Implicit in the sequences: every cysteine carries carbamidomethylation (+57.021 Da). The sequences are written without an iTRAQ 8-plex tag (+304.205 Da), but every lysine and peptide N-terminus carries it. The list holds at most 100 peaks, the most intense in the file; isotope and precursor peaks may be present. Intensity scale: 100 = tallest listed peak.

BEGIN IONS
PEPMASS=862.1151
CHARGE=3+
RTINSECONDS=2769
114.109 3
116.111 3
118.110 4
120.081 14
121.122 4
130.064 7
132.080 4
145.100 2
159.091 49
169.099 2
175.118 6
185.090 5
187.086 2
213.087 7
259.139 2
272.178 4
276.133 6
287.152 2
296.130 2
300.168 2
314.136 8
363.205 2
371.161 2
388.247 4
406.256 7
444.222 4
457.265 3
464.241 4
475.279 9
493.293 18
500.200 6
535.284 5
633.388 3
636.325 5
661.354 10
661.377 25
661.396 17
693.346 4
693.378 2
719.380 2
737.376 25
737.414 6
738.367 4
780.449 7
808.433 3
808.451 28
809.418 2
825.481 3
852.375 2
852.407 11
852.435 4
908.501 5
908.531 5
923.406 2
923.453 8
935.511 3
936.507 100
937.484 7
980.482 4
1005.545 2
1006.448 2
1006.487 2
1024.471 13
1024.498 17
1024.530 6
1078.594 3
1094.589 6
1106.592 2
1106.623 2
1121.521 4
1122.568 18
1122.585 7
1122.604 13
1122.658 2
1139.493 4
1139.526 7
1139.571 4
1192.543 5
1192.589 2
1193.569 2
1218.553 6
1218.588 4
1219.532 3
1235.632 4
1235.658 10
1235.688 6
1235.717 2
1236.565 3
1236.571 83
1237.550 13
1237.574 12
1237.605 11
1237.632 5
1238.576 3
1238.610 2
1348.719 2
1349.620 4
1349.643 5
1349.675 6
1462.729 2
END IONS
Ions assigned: 175.118 = y1, 363.205 = y3, 464.241 = y4, 535.284 = y5, 636.325 = y6, 737.376 = y7, 852.407 = y8, 923.453 = y9, 1024.498 = y10, 1139.526 = y11, 1236.571 = y12, 1349.643 = y13, 1462.729 = y14, 406.256 = b1, 493.293 = b2, 661.377 = b4, 808.451 = b5, 936.507 = b6, 1122.585 = b7, 1235.658 = b8, 259.139 = y2-NH3, 719.380 = y7-H2O, 1006.487 = y10-H2O, 1121.521 = y11-H2O, 1218.553 = y12-H2O, 1219.532 = y12-NH3, 475.279 = b2-H2O, 633.388 = a4, 780.449 = a5, 1094.589 = a7, 185.090 = internal SP, 213.087 = internal PD, 272.178 = internal WL-CO, 276.133 = internal FQ, 300.168 = internal WL, 314.136 = internal PDT, 444.222 = internal PAFQ, 500.200 = internal PDTAD, 159.091 = imm W, 114.109 = reporter ion, 116.111 = reporter ion, 118.110 = reporter ion, 121.122 = reporter ion, 1237.574 = y12 13C, 1238.576 = y12 13C2
Possible sequences: {"TSPAFQWLIPDTADTTATSTR": "confident, 99%"}
PTMs: only the fixed ones; Mass error: +4.3 ppm; Matched intensity: 67%; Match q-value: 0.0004; Source protein: Deoxyribonuclease (A0ABI7WSF3); Neutral mass: 2583.323 Da; Residues the ladder does not order: P3-A4, S19-T20

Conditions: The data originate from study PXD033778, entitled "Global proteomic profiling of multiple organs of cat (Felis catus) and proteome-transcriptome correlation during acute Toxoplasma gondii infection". In terms of species, the sample is from Felis catus. Recorded for this sample: time: 7 days post-infection. The digestion used trypsin. The mass spectrometer was TripleTOF 5600.